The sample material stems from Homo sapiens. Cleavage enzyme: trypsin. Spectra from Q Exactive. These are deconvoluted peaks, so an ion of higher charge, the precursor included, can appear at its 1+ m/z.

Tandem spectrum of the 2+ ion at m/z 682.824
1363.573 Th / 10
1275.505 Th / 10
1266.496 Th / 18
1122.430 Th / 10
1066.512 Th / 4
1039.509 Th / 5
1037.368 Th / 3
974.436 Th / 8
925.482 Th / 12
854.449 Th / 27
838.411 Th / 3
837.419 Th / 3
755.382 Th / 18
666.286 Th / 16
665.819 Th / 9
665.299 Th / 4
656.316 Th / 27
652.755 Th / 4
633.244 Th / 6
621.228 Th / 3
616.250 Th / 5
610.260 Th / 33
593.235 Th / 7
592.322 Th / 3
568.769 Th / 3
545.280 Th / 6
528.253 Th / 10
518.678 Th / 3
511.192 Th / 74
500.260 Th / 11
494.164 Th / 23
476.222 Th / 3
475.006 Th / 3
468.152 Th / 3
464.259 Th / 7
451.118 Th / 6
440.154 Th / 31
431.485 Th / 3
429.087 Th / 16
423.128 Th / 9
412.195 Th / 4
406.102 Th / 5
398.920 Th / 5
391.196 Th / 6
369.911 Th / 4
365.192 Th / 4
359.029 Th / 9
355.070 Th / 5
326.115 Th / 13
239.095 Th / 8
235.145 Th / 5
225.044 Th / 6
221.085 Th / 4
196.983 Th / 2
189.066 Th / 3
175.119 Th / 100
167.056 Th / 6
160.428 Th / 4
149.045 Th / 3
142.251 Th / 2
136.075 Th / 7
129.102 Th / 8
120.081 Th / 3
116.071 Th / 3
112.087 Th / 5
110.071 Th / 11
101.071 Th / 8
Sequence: VYQHQVVANC[Trioxidation]R
Confidence in the match: high
Alternatives: none in contention
Modified residues: trioxidation on C10 | Molecular formula: C56H89N19O19S | Matched intensity: 65% | Backbone bonds with an ion: 8 of 10 | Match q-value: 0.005 | Organism: Homo sapiens | Precursor neutral mass: 1363.633 Da
Peak annotations:
- 175.119: y1
- 511.192: y4
- 610.260: y5
- 440.154: y3
- 656.316: b5
- 854.449: b7
- 494.164: y4-NH3
- 755.382: b6
- 326.115: y2
- 925.482: b8
- 500.260: a4
- 110.071: Imm-H
- 528.253: b4
- 423.128: y3-NH3
- 974.436: y8
- 101.071: Imm-Q
- 464.259: int HQVV
- 136.075: Imm-Y
- 593.235: y5-NH3
- 391.196: b3
- 235.145: a2
- 112.087: Imm-R-NH3
- 365.192: int HQV
- 837.419: b7-NH3